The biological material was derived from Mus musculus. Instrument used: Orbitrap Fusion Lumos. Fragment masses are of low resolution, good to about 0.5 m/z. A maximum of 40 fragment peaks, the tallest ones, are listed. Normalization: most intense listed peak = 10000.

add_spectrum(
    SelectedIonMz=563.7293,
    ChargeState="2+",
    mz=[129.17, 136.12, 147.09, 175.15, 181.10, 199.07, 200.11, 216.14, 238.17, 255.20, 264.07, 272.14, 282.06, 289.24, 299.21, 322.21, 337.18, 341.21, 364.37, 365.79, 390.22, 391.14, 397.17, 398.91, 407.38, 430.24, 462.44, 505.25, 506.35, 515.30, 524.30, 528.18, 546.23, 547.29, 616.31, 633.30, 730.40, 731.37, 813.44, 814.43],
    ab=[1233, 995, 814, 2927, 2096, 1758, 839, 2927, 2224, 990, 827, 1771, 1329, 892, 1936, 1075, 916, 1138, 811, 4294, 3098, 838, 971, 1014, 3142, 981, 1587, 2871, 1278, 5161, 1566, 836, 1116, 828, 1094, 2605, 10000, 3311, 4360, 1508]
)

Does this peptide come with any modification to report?
Yes. What should be reported: phosphorylation on T3.

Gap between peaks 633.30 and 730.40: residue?
Gap 97.10: proline (P), residue mass 97.05.

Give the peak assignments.
y1 175.15; b2-NH3 199.07; b2 216.14; y2-NH3 272.14; y2 289.24; b3-H3PO4 299.21; y6^2 365.79; y3 390.22; y3+i 391.14; b3 397.17; y7-H3PO4^2 407.38; y4 505.25; y4+i 506.35; b5-H3PO4 524.30; y5-NH3 616.31; y5 633.30; y6 730.40; y6+i 731.37; y7-H3PO4 813.44; y7-H3PO4+i 814.43

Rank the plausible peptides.
SQT(+79.97)PQDTNR
How sure: firm, 98%

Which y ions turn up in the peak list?
y1, y2, y3, y4, y5 and y6.

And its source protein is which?
BCL2/adenovirus E1B 19 kDa protein-interacting protein 3 (Bnip3, O55003), residues 64 to 72.